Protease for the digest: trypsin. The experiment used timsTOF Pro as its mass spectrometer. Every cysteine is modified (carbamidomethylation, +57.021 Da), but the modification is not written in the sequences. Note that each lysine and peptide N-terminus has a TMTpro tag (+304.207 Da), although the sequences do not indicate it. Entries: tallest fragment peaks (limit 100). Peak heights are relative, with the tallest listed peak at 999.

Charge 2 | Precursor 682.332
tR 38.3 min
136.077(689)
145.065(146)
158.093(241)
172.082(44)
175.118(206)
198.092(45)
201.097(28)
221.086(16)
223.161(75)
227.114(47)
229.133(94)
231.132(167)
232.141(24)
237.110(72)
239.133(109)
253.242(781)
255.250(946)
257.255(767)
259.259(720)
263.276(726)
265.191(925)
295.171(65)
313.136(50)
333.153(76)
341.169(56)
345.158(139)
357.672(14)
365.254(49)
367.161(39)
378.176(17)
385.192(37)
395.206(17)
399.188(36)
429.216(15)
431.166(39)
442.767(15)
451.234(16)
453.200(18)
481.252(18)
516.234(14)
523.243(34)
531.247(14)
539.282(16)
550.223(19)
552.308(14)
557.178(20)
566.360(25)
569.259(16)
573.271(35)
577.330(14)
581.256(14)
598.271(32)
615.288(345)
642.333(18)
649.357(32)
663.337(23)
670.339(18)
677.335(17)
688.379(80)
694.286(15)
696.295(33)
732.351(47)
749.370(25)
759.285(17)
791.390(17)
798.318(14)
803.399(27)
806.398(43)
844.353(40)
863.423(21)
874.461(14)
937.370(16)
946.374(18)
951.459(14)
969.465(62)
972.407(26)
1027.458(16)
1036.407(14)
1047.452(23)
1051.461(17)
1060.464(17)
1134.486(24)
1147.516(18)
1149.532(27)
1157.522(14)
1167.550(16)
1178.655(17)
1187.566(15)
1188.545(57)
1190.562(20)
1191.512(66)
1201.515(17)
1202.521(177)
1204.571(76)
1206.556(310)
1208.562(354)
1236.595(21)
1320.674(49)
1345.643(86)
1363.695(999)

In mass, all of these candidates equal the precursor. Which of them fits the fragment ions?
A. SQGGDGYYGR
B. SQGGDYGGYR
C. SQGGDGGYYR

The answer is A. Tally of matched b and y ions: 10 for A, 8 for B and 8 for C.

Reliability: firm
Ions assigned: 175.118 = y1 +R; 232.141 = y2 +G; 395.206 = y3 +Y; 615.288 = y5 +GY; 844.353 = y8 +GGD; 972.407 = y9 +Q; 577.330 = b3 +SQG; 749.370 = b5 +GD; 806.398 = b6 +G; 969.465 = b7 +Y; 158.093 = y1-NH3; 378.176 = y3-NH3; 598.271 = y5-NH3; 732.351 = b5-NH3; 951.459 = b7-H2O; 136.077 = Y immonium